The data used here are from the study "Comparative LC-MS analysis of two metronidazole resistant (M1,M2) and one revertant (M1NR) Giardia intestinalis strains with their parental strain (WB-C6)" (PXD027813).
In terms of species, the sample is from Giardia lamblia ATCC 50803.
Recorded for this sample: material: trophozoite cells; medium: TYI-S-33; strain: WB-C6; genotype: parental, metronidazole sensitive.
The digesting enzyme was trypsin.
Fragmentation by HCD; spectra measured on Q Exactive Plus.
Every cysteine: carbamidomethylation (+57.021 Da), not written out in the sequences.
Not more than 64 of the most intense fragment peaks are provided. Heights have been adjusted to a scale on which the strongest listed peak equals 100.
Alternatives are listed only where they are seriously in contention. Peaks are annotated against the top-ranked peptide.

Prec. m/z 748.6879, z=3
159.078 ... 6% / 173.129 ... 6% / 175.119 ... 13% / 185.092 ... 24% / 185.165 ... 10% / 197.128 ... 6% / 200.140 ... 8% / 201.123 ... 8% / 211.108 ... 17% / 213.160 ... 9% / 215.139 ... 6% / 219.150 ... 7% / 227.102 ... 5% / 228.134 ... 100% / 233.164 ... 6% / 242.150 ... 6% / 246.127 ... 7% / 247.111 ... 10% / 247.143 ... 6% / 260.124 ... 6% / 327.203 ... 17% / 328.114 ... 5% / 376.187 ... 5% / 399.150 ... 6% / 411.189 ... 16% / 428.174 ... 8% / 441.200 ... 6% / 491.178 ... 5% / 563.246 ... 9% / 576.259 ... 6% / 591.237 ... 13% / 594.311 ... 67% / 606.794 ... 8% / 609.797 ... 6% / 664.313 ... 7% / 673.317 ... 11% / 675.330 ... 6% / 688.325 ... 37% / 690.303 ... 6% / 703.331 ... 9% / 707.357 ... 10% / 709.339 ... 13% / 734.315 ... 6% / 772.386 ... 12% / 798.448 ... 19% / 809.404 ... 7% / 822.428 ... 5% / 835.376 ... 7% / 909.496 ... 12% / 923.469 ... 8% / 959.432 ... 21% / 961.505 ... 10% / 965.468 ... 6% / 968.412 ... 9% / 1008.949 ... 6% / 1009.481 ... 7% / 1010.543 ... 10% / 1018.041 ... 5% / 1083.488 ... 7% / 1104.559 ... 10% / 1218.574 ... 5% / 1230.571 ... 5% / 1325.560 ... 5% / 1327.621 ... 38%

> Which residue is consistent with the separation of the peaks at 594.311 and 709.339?
Subtraction gives 115.028, which matches the residue mass of aspartate (D) (115.027).

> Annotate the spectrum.
175.119 is y(1) +R, 594.311 is y(5), 709.339 is y(6) +D, 822.428 is y(7) +I, 923.469 is y(8) +T, 1230.571 is y(10) +FC, 1327.621 is y(11) +P, 664.313 is y(11)++, 959.432 is y(16)++, 228.134 is b(2) +VQ, 327.203 is b(3) +V, 211.108 is b(2)-NH3, 200.140 is a(2), 185.092 is PS internal, 197.128 is VP internal, 215.139 is TI internal, 428.174 is PSEN internal, 591.237 is PSENY internal, 734.315 is PFCTID internal

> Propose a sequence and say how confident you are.
VQVPSENYPFCTIDPNHAR [secure]

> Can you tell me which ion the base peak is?
For m/z 228.134, the assignment is b(2): the first 2 residues (VQ), charge 1+.

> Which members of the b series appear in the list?
b2 and b3.

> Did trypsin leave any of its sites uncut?
Count: 0.

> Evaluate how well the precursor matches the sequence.
Error in ppm: -0.5 (calculated m/z 748.6883).